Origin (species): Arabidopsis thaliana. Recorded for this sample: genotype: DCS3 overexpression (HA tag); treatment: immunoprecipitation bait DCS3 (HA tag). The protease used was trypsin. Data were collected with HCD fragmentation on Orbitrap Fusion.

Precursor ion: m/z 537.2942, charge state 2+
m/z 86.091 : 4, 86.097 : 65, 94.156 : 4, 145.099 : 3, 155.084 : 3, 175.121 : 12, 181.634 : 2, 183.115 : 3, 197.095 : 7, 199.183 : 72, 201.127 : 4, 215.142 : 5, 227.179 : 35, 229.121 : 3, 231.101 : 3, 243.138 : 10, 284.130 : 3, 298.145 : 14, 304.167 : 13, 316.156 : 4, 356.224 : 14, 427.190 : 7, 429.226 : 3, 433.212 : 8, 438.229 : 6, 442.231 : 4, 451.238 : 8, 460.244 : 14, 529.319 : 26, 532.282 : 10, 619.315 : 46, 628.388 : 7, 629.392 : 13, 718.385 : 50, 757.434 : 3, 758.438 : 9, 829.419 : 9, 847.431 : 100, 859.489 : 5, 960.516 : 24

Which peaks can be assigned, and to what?
| m/z | ion |
|---|---|
| 175.121 | y1 |
| 304.167 | y2 |
| 433.212 | y3 |
| 532.282 | y4 |
| 619.315 | y5 |
| 718.385 | y6 |
| 847.431 | y7 |
| 960.516 | y8 |
| 227.179 | b2 |
| 356.224 | b3 |
| 829.419 | y7-H2O |
| 199.183 | a2 |
| 201.127 | int(EV-CO) |
| 215.142 | int(LE-CO) |
| 229.121 | int(EV) |
| 243.138 | int(LE) |
| 298.145 | int(EVS-H2O) |
| 316.156 | int(EVS) |
| 86.097 | imm. L/I |

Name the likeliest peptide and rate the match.
- ILEVSVEER [0.99]